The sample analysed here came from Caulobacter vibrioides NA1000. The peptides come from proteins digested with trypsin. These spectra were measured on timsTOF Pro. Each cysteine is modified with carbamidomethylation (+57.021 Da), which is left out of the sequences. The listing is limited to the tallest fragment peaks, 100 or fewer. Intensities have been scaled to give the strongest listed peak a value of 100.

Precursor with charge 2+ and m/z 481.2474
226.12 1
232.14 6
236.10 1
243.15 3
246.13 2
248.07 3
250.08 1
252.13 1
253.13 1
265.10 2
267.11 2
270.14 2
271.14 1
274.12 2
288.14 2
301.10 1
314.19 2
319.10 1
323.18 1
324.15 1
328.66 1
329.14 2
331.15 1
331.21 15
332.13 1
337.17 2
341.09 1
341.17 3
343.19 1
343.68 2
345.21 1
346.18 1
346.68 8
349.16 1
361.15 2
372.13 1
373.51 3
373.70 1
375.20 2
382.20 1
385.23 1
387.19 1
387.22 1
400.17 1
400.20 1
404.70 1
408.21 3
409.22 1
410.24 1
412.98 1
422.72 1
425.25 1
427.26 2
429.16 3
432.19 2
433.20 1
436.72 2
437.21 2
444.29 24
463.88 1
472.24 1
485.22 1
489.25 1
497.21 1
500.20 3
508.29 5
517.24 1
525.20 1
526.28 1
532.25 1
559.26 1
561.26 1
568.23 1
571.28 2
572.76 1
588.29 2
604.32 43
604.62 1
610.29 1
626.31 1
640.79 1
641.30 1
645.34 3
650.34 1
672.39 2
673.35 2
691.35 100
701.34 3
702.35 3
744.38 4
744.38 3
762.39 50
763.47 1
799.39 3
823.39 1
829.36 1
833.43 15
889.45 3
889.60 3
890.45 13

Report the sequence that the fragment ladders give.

Precursor neutral mass is 960.480 Da (m/z 481.2474, charge state 2+).

From a start of water plus a proton (19.018), the y ions read from the C-terminal end:
y2 232.14: +213.12 = possibly G + R, or N + V (order not shown)
y3 331.21: +99.07 = V
y4 444.29: +113.08 = L/I
y5 604.32: +160.03 = C(+57.02)
y6 691.35: +87.03 = S
y7 762.39: +71.04 = A
y8 833.43: +71.04 = A
y9 890.45: +57.02 = G
Gap between the last y ion and the whole peptide (MH+): 71.04 = A

That gives AGAASCLV<gap 213.12>; these steps do not settle the rest. Read L as L or I.

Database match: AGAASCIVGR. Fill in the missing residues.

The gap of 213.12 is GR, calculated 213.123.
Its calculated mass is 960.481 Da, and the precursor gives 960.480.

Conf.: confident
Annotated peaks: 232.14 = y_2, 243.15 = a_4, 246.13 = internal CI-CO, 248.07 = internal SC, 253.13 = b_4-H2O, 271.14 = b_4, 274.12 = internal CI, 314.19 = y_3-NH3, 319.10 = internal ASC, 331.21 = y_3, 337.17 = y_6-H2O++, 346.18 = y_6++, 408.21 = y_8-H2O++, 427.26 = y_4-NH3, 432.19 = internal ASCI, 436.72 = y_9-H2O++, 437.21 = y_9-NH3++, 444.29 = y_4, 472.24 = precursor-H2O++, 500.20 = b_6-H2O, 604.32 = y_5, 673.35 = y_6-H2O, 691.35 = y_6, 744.38 = y_7-H2O, 762.39 = y_7, 833.43 = y_8, 890.45 = y_9